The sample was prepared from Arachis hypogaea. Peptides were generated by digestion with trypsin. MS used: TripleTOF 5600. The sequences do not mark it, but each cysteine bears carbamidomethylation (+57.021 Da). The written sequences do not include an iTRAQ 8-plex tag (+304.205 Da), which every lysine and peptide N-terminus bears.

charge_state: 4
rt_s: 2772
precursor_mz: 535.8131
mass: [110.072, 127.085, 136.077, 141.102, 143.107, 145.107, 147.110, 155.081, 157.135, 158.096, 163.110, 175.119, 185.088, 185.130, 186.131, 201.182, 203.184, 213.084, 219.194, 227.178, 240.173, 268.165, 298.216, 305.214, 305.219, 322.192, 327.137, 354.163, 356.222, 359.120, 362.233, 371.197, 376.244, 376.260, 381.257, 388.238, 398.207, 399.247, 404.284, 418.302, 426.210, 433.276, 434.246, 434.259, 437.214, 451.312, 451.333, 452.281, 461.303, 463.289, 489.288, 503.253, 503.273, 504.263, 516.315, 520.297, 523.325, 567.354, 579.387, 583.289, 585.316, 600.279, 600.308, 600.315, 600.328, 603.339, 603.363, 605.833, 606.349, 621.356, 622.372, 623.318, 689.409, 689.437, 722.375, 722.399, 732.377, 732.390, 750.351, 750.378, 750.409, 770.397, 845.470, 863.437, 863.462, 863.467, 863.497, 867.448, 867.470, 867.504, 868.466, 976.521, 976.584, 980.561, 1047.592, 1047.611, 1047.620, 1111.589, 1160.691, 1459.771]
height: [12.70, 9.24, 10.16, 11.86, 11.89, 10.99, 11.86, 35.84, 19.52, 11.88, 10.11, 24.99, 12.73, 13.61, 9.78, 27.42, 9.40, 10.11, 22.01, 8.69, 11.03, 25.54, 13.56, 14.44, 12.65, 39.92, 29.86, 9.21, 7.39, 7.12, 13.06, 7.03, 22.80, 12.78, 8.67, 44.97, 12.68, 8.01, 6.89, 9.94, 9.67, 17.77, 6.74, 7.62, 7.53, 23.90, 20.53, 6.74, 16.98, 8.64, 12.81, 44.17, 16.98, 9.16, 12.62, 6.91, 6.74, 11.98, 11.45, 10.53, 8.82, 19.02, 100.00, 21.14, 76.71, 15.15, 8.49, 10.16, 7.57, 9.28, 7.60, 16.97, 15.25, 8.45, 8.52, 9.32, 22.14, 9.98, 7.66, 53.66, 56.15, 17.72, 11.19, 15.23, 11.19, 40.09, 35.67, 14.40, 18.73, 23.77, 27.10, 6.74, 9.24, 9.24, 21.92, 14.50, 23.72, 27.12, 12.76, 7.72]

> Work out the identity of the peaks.
175.119 is y1, 503.253 is y4, 600.308 is y5, 867.470 is y8, 434.246 is y8++, 980.561 is y9, 376.244 is b1, 433.276 is b2, 621.356 is b4, 863.467 is b6, 1047.592 is b8, 1160.691 is b9, 371.197 is y3-NH3, 583.289 is y5-NH3, 516.315 is b3-H2O, 603.339 is b4-H2O, 732.377 is b5-H2O, 845.470 is b6-H2O, 268.165 is int(LPG), 305.214 is cleaved tag

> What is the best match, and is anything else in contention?
AGTSEIIAILPGIPDNVR (prob. 0.99)

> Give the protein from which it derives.
Strictosidine synthase conserved region domain-containing protein (Ahy_B03g067198, A0A445A659), residues 271 to 288 (not unique: other genes encoding it, 1).